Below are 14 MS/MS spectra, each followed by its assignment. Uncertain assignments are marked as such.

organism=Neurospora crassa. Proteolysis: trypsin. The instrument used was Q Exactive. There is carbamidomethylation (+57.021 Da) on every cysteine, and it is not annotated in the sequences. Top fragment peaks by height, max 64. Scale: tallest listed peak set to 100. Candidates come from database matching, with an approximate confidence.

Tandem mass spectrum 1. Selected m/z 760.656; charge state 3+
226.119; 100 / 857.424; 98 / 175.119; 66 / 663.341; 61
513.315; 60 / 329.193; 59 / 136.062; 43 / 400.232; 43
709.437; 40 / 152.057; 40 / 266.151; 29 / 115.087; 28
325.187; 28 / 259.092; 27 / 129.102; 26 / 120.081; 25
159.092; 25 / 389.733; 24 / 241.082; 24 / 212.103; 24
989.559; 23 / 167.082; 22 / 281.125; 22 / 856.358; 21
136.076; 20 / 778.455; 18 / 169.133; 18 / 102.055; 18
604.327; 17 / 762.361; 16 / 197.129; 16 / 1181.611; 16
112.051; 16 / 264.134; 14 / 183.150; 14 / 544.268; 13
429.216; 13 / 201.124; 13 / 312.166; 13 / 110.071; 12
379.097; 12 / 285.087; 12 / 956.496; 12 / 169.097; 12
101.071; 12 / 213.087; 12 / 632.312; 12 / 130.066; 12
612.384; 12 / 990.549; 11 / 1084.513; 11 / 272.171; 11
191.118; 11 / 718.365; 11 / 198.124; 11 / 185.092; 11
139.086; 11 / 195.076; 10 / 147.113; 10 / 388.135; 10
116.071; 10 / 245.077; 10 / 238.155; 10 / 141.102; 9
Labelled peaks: 102.055: immonium E, 159.092: immonium W, 175.119: y1, 226.119: internal APG, 312.166: y3-NH3, 329.193: y3, 388.135: internal EEE, 389.733: y8-H3PO4(2+), 400.232: y4, 513.315: y5, 544.268: y10(2+), 612.384: y6, 709.437: y7, 778.455: y8-H3PO4, 989.559: y10-H3PO4
Top hit: WDEEEEESSAPNS[Phospho]PVLAPGR as its M+1 isotope
P(correct): 90%
Monoisotopic mass: 2277.9427 Da; Order not fixed by the main ion series: W1-A10, P11-S13, P18-G19

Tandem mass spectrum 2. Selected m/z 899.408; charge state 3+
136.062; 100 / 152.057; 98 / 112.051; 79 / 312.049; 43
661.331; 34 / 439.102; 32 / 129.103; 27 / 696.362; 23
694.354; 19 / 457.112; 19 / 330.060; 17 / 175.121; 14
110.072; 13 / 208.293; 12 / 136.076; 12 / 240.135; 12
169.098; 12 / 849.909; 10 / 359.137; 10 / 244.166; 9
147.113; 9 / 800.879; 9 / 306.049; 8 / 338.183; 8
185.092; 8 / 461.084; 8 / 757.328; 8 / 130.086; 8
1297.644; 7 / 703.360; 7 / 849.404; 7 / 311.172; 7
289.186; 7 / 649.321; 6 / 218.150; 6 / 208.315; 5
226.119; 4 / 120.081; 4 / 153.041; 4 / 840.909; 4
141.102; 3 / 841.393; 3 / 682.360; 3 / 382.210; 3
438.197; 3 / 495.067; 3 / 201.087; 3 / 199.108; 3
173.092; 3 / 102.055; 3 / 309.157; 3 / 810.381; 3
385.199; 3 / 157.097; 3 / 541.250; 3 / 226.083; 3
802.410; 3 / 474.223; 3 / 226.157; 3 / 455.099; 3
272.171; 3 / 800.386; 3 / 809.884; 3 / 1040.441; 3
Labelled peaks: 102.055: immonium E, 129.103: y1-H2O, 130.086: y1-NH3, 147.113: y1, 185.092: b2-H2O, 218.150: y2, 289.186: y3, 474.223: b5, 649.321: y14-H3PO4(2+), 703.360: y7, 1297.644: y14-H3PO4
Top hit: TTEAAPAAAASTEQPAASS[Phospho]AQGEEVAAK as its M+1 isotope
P(correct): 25%
Next best: TTEAAPAAAASTEQPAAS[Phospho]SAQGEEVAAK as its M+1 isotope (20%)

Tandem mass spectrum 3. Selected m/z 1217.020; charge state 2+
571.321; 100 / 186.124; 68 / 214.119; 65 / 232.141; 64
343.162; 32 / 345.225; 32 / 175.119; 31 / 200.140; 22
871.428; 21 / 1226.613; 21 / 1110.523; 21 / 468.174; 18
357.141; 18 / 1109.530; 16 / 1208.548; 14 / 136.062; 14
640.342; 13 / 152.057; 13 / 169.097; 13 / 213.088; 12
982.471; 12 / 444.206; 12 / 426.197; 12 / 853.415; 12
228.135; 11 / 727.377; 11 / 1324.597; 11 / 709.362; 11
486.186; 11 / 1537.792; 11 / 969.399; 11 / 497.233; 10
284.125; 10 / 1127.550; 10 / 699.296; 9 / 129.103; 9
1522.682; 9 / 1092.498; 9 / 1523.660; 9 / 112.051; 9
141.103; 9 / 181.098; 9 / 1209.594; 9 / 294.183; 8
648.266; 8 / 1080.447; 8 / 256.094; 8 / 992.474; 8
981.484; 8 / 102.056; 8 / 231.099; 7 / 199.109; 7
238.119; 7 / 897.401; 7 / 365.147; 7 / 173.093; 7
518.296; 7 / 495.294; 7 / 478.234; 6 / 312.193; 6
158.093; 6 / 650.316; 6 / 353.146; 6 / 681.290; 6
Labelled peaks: 102.056: immonium E, 158.093: y1-NH3, 173.093: internal TA, 175.119: y1, 181.098: internal PT-H2O, 186.124: a2, 199.109: internal PT, 200.140: internal VQ-CO, 213.088: internal DP, 214.119: b2, 228.135: internal VQ, 231.099: internal ET, 232.141: y2, 294.183: internal PTI-H2O, 312.193: internal PTI, 343.162: b3, 345.225: y3, 426.197: b4-H2O, 444.206: b4, 497.233: b5-H2O, 571.321: y5, 640.342: y6-H3PO4, 699.296: b7-H3PO4, 727.377: y7-H3PO4, 871.428: y9-H3PO4, 897.401: b9-H3PO4, 969.399: y9, 1080.447: y10-NH3, 1110.523: y21-H3PO4(2+), 1127.550: y11-H3PO4, 1226.613: y12-H3PO4, 1324.597: y12, 1537.792: y15-H3PO4
Top hit: NVETAS[Phospho]DPTIVQQGSSS[Phospho]PELGR as its M+1 isotope
P(correct): 90%
Monoisotopic mass: 2431.0305 Da; Order not fixed by the main ion series: N1-V2, A5-I10, V11-Q13, G14-S17, P18-E19

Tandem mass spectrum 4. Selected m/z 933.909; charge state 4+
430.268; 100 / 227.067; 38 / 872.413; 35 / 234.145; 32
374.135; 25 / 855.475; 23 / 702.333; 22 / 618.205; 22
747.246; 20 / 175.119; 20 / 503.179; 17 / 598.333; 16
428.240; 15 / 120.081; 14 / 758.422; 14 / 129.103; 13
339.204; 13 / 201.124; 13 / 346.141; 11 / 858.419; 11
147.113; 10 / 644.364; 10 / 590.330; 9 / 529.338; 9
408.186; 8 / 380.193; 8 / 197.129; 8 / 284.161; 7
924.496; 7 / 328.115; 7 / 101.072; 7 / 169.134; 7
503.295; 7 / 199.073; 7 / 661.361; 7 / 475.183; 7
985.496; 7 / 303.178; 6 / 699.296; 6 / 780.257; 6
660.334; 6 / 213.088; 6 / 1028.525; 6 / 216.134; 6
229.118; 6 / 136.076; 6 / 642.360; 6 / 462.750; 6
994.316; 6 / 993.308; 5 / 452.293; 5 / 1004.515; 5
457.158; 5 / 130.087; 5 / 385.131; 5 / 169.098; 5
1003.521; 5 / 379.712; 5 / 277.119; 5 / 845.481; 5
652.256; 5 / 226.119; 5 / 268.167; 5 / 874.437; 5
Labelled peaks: 101.072: a1, 120.081: immonium F, 175.119: y1, 303.178: y2, 328.115: internal PDD, 379.712: y7(2+), 428.240: y8(2+), 462.750: y9-H3PO4(2+), 503.295: y4, 590.330: y5, 661.361: y6, 699.296: b6-H3PO4, 758.422: y7, 780.257: b6-NH3, 855.475: y8, 924.496: y9-H3PO4
Top hit: QRTDT[Phospho]DPFGPDDSLTGSAILGGAQDNS[Phospho]PPASSLQR as its M+1 isotope
P(correct): 30%
Next best: QRT[Phospho]DTDPFGPDDSLTGSAILGGAQDNS[Phospho]PPASSLQR as its M+1 isotope (25%); QRTDTDPFGPDDS[Phospho]LTGSAILGGAQDNS[Phospho]PPASSLQR as its M+1 isotope (10%); QRTDTDPFGPDDSLTGS[Phospho]AILGGAQDNS[Phospho]PPASSLQR as its M+1 isotope (10%)

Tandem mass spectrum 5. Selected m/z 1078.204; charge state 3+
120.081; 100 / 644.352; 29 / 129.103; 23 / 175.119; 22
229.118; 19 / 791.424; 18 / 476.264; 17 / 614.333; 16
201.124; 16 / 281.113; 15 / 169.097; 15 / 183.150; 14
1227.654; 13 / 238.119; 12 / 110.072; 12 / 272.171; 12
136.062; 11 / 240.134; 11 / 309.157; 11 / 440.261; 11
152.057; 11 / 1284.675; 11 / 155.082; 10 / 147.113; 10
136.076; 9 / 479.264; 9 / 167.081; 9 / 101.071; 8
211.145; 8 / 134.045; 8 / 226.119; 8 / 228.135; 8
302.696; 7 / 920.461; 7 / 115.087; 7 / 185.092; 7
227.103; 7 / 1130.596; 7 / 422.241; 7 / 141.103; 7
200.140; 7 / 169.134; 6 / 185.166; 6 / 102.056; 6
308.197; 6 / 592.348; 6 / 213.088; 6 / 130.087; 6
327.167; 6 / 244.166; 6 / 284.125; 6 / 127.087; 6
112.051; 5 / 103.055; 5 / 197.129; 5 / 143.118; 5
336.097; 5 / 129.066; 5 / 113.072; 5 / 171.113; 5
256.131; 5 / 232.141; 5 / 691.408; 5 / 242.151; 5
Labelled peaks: 101.071: immonium Q, 102.056: immonium E, 120.081: immonium F, 127.087: internal GP-CO, 129.066: internal AG, 141.103: internal PA-CO, 143.118: internal LG-CO, 155.082: internal GP, 167.081: b2-H2O, 169.097: internal PA, 171.113: internal LG, 175.119: y1, 183.150: internal PI-CO, 185.092: b2, 201.124: internal ID-CO, 211.145: internal PI, 226.119: internal AGP, 228.135: a3, 229.118: internal ID, 232.141: y2, 238.119: b3-H2O, 240.134: internal PAA, 242.151: internal ALG, 256.131: b3, 308.197: internal PPI, 309.157: b4-H2O, 327.167: b4, 422.241: b5-H2O, 476.264: y4, 479.264: b6-H2O, 592.348: b7-H2O, 614.333: y11(2+), 644.352: y6, 691.408: b8-H2O, 791.424: y7, 920.461: y8, 1130.596: y10, 1227.654: y11, 1284.675: y12
Top hit: SPAALGIVAQS[Phospho]SNTGVNIDAGPPIEFPAPFGR as its M+2 isotope
P(correct): 25%
Next best: S[Phospho]PAALGIVAQSSNTGVNIDAGPPIEFPAPFGR as its M+2 isotope (25%); SPAALGIVAQSS[Phospho]NTGVNIDAGPPIEFPAPFGR as its M+2 isotope (20%); SPAALGIVAQSSNT[Phospho]GVNIDAGPPIEFPAPFGR as its M+2 isotope (10%)

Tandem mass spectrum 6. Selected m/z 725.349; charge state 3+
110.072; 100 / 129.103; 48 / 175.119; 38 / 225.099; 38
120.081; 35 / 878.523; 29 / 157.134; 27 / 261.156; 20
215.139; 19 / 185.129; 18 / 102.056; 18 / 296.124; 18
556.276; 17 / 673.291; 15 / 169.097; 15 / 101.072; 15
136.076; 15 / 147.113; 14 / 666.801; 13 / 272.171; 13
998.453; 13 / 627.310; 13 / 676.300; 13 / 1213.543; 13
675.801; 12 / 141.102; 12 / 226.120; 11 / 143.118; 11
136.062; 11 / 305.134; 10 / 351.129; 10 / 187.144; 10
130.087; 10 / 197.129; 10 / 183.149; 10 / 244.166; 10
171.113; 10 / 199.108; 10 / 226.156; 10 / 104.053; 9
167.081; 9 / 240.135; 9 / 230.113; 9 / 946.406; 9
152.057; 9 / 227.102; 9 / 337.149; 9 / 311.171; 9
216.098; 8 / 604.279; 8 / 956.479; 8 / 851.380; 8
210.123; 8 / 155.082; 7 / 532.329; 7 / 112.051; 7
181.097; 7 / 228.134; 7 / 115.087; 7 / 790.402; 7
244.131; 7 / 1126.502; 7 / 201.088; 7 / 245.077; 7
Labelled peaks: no assignments
Top hit: not identified

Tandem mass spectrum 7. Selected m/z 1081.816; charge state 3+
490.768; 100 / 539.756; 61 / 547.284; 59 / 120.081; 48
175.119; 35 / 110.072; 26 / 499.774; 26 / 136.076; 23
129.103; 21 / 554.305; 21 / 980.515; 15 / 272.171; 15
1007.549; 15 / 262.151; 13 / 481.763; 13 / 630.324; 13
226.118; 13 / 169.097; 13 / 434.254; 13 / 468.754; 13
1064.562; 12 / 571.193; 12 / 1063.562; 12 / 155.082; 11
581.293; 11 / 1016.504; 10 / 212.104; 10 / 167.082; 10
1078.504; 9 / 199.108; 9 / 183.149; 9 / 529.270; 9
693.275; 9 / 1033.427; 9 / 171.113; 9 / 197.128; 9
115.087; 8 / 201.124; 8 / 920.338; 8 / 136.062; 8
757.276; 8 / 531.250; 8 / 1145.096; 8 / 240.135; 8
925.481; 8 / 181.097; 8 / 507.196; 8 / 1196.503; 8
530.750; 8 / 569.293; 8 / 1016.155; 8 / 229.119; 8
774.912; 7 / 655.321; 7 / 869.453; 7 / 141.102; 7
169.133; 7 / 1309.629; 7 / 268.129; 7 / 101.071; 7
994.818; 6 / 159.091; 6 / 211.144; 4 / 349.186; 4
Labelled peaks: 110.072: immonium H, 136.076: immonium Y, 159.091: immonium W, 171.113: internal PT-CO, 175.119: y1, 181.097: internal PT-H2O, 199.108: internal PT, 201.124: internal SL, 262.151: y2, 349.186: y3, 490.768: y9-H3PO4(2+), 507.196: b5-CH4SO, 529.270: y5-H2O, 530.750: y9-H2O(2+), 531.250: y9-H2O(2+)+i, 539.756: y9(2+), 547.284: y5, 571.193: b5, 630.324: y6-H3PO4, 693.275: b6-CH4SO, 757.276: b6, 920.338: b7, 1033.427: b8, 1078.504: y9
Top hit: M[Oxidation]NGDHWYLYITSPTSSLT[Phospho]PPRT[Phospho]PTSSR as its M+2 isotope
P(correct): 40%
Next best: M[Oxidation]NGDHWYLYITS[Phospho]PTSSLTPPRT[Phospho]PTSSR as its M+2 isotope (15%); M[Oxidation]NGDHWYLYITSPTSS[Phospho]LTPPRT[Phospho]PTSSR as its M+2 isotope (10%); M[Oxidation]NGDHWYLYITSPTS[Phospho]SLTPPRT[Phospho]PTSSR as its M+2 isotope (10%)

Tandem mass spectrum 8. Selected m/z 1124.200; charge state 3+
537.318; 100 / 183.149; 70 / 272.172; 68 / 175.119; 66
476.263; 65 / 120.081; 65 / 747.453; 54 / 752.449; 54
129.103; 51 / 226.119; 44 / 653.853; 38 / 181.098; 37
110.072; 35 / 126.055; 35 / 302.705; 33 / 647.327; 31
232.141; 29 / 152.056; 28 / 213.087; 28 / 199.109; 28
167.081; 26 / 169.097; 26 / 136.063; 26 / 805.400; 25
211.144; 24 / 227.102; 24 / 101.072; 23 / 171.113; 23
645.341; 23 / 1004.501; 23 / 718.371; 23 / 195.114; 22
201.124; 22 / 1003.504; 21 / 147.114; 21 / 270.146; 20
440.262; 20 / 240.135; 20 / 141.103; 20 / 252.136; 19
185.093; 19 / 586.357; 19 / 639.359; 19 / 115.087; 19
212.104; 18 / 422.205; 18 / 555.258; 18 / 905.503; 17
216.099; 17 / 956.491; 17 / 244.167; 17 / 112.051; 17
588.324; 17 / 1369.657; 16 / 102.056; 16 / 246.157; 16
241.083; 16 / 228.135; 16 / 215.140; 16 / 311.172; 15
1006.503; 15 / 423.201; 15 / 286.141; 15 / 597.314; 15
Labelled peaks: 101.072: a1, 102.056: immonium E, 175.119: y1, 226.119: b2, 272.172: y2, 422.205: b4-H2O, 440.262: y4, 537.318: y5, 747.453: y7, 1006.503: b19(2+)
Top hit: QPVDKKPETGTIDLTGTDDEEDS[Phospho]APLPPAPR as its M+1 isotope
P(correct): 55%

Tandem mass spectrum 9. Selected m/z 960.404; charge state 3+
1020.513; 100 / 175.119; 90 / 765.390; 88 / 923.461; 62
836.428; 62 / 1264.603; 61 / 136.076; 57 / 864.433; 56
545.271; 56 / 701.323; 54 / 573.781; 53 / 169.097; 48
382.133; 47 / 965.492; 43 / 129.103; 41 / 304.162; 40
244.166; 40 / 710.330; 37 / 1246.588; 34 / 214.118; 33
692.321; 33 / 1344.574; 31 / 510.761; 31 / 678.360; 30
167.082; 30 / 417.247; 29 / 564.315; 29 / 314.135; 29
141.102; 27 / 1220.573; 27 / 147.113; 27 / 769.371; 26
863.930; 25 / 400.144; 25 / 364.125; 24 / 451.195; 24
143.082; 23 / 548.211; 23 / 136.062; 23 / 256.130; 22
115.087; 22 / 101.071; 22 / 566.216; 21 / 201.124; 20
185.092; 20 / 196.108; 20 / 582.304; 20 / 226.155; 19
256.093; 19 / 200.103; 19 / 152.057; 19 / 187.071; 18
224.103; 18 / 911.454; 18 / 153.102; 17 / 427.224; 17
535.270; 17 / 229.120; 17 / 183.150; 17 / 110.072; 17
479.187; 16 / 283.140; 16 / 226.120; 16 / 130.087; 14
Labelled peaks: 110.072: immonium H, 129.103: y1-H2O, 130.087: y1-NH3, 147.113: y1, 201.124: a2, 229.120: b2, 283.140: y5-NH3(2+), 573.781: y11-NH3(2+), 582.304: y5, 864.433: y8
Top hit: DLPPSDSEESEDDANDAPMPANPNHSK
P(correct): 60%

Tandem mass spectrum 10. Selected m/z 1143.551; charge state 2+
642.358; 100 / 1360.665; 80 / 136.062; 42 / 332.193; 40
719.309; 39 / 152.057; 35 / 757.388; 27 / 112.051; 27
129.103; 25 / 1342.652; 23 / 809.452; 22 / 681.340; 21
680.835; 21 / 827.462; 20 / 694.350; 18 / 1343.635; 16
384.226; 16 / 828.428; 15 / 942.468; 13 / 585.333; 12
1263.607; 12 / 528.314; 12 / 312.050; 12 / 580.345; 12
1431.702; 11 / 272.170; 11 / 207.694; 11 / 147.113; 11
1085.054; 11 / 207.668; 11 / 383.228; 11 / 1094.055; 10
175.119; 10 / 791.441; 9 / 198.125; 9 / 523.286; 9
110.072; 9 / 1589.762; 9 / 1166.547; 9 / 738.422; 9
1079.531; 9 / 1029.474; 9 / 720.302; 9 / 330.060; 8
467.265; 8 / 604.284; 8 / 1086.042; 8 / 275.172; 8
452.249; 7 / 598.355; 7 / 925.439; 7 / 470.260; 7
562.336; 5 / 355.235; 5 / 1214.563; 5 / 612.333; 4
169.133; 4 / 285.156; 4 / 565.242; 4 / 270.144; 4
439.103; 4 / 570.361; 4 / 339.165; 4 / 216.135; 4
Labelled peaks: 110.072: immonium H, 129.103: y1-H2O, 147.113: y1, 198.125: b2-H2O, 216.135: b2, 275.172: y3, 285.156: b3-H2O, 332.193: y4, 384.226: b4-H2O, 528.314: y6, 585.333: y7, 598.355: b6-H2O, 642.358: y8, 757.388: y9, 827.462: b9-H2O, 828.428: y10, 925.439: y11-NH3, 942.468: y11, 1079.531: y12, 1094.055: prec-H3PO4(2+), 1342.652: y15-H3PO4, 1343.635: b13
Top hit: KSSVTISAAPPS[Phospho]HNAN[Deamidated]GGPVGGAK as its M+1 isotope
P(correct): 90%
Monoisotopic mass: 2284.0849 Da; Order not fixed by the main ion series: K1-S2, S3-S12, P19-V20, G22-A23

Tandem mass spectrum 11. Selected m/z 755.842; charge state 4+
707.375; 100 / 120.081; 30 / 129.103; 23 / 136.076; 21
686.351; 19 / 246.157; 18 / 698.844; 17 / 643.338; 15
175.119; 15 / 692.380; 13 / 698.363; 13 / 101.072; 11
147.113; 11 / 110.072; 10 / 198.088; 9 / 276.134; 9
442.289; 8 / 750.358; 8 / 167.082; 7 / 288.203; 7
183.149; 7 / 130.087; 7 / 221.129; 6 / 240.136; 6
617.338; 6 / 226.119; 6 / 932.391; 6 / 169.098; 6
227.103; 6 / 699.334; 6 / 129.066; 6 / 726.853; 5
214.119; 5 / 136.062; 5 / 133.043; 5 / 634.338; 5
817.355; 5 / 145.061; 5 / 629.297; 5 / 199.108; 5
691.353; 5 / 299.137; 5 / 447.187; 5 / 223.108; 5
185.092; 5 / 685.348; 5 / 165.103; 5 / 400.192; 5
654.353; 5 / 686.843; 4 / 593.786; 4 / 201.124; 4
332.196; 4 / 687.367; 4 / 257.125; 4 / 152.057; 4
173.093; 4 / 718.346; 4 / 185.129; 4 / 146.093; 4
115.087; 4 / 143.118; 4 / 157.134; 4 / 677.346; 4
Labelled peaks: 101.072: immonium Q, 110.072: immonium H, 120.081: immonium F, 129.103: y1-H2O, 130.087: y1-NH3, 133.043: immonium C(cam), 136.076: immonium Y, 145.061: b2, 147.113: y1, 198.088: b3-H2O, 299.137: b4-H2O, 332.196: y3, 718.346: y13-NH3(2+), 726.853: y13(2+), 817.355: y7, 932.391: y8
Top hit: GSATFQQPS[Phospho]YYRTPPLNVDTSCHGQK as its M+1 isotope
P(correct): 35%

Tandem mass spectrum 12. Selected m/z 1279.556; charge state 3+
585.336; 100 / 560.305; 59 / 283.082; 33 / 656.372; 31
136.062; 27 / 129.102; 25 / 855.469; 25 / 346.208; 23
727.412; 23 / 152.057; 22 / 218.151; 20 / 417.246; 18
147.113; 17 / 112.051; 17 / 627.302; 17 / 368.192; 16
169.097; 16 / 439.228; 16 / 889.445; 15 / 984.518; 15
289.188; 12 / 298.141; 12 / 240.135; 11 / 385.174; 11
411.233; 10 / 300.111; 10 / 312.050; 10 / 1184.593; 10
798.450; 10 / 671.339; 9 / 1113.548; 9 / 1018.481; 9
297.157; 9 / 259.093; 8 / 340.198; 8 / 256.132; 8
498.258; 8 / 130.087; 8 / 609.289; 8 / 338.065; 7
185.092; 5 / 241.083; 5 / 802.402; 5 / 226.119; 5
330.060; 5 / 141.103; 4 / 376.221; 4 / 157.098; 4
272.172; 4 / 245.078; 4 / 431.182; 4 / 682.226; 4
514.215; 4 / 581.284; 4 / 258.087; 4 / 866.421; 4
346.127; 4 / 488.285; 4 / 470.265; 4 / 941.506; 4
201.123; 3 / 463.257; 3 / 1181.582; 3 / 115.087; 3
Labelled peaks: 129.102: y1-H2O, 130.087: y1-NH3, 141.103: internal PA-CO, 147.113: y1, 169.097: internal PA, 201.123: b2, 218.151: y2, 240.135: internal APA, 241.083: internal EE-H2O, 245.078: internal DE, 259.093: internal EE, 289.188: y3, 297.157: internal PAAG, 346.127: internal DET, 346.208: y4, 368.192: internal PAAGA, 417.246: y5, 439.228: internal PAAGAA, 488.285: y6, 585.336: y7, 627.302: b6-H2O, 656.372: y8, 727.412: y9, 798.450: y10, 855.469: y11, 941.506: b9, 984.518: y12, 1018.481: b21-H3PO4(2+), 1113.548: y13, 1184.593: y14
Top hit: LSVDETKPAPAAANGNDS[Phospho]DAESGDEEAEEGAAAPAAGAAK as its M+2 isotope
P(correct): 45%
Next best: LSVDETKPAPAAANGNDSDAES[Phospho]GDEEAEEGAAAPAAGAAK as its M+2 isotope (40%)

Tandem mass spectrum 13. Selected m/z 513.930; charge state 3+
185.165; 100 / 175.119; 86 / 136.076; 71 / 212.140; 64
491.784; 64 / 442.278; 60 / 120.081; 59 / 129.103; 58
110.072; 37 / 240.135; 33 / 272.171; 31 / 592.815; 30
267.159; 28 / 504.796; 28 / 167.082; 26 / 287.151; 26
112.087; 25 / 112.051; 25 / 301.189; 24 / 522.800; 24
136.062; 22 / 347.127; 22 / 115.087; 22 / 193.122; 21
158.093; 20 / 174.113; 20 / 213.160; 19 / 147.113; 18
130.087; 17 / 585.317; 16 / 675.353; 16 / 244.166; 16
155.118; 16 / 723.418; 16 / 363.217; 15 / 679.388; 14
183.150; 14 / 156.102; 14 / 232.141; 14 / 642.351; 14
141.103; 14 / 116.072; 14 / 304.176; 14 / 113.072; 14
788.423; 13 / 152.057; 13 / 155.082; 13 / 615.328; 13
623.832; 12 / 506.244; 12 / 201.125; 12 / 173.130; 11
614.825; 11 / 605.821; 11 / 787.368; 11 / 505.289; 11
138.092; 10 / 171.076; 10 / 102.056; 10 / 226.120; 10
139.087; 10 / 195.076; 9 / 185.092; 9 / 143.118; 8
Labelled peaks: 112.087: immonium R-NH3, 120.081: immonium F, 158.093: y1-NH3, 175.119: y1, 185.165: a2, 213.160: b2, 232.141: y2, 442.278: y4, 522.800: y9(2+), 614.825: y11-H3PO4(2+), 615.328: y11-H3PO4(2+)+i, 723.418: y7-H2O
Top hit: IVS[Phospho]DFRPTTPLGR as its M+1 isotope
P(correct): 75%
Next best: IVSDFRPTT[Phospho]PLGR as its M+1 isotope (5%)

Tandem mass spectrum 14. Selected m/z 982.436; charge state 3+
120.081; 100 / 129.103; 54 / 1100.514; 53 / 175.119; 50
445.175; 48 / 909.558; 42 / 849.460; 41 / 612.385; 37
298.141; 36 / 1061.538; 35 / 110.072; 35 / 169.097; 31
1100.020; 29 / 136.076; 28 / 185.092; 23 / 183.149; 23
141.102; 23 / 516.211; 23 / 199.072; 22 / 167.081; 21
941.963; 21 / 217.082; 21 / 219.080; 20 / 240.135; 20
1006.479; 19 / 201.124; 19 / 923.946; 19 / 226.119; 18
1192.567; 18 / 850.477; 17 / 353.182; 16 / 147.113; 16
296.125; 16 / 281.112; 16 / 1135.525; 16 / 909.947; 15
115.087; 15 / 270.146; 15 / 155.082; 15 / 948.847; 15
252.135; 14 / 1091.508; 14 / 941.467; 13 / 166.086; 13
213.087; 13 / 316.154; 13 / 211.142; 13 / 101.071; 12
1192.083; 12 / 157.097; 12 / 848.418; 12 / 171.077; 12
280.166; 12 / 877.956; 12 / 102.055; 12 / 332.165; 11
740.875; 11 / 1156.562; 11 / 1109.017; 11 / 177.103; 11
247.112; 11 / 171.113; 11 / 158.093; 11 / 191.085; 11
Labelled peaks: 102.055: a1, 110.072: immonium H, 120.081: immonium F, 158.093: y1-NH3, 175.119: y1, 199.072: b2-H2O, 217.082: b2, 298.141: b3-H2O, 316.154: b3, 332.165: internal M[Oxidation]AL, 445.175: b4-H2O, 516.211: b5-H2O, 740.875: y14-H2O(2+), 848.418: y16-H3PO4(2+), 849.460: y8, 941.467: y17-H3PO4(2+), 941.963: y17-H3PO4(2+)+i, 1061.538: y10, 1100.020: y20-H3PO4(2+), 1100.514: y20-H3PO4(2+)+i, 1156.562: y21-H3PO4(2+), 1192.083: y22-H3PO4(2+)
Top hit: ESVM[Oxidation]ALGMEWT[Phospho]NGRHSPDAFANLSAR as its M+2 isotope
P(correct): 90%
Monoisotopic mass: 2942.2841 Da; Order not fixed by the main ion series: E1-S2, M4-S16, P17-D18, A19-A25